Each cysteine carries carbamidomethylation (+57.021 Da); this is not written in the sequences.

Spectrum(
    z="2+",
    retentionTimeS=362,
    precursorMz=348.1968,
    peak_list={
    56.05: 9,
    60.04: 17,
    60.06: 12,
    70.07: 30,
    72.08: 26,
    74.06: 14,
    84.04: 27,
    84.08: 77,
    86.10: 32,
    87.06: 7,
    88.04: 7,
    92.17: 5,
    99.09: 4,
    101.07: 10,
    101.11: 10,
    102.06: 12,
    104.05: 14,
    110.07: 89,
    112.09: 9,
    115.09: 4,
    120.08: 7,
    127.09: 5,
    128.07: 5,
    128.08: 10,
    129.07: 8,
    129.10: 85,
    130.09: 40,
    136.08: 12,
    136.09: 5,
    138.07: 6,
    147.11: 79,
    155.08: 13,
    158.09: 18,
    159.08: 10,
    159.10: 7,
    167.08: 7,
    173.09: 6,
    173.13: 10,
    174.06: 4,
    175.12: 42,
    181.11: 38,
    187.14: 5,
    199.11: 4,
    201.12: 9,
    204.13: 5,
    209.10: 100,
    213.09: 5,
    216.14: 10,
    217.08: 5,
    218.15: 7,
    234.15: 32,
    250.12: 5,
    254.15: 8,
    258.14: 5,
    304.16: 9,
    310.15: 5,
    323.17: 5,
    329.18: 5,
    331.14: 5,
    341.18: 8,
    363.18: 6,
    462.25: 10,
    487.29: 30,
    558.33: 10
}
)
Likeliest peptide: HAPGVSK, probability 99%
Theoretical neutral mass: 694.3762 Da; Backbone bonds with an ion: 5 of 6; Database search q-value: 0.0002; Protein match: Microtubule-associated protein 1A (Map1a, Q9QYR6); Protein's organism: Mus musculus; Measured neutral mass: 694.379 Da; Order not shown by the fragments: P3-G4
Peak labels:
imm S	60.04
imm P	70.07
imm V	72.08
imm K-NH3	84.08
imm K	101.11
imm H	110.07
PG-CO internal	127.09
y1-H2O	129.10
y1-NH3	130.09
y1	147.11
PG internal	155.08
a2	181.11
b2	209.10
y2-H2O	216.14
y2	234.15
PGV internal	254.15
PGVS internal	341.18
b4	363.18
b5	462.25
y5	487.29
y6	558.33

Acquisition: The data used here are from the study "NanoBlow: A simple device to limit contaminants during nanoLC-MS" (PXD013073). In terms of species, the sample is from Mus musculus. The sample: material: brain tryptic digest; dose: 500 ng peptide injected. The protein sample was treated with trypsin for digestion. Spectra were acquired by HCD fragmentation; the instrument was Q Exactive.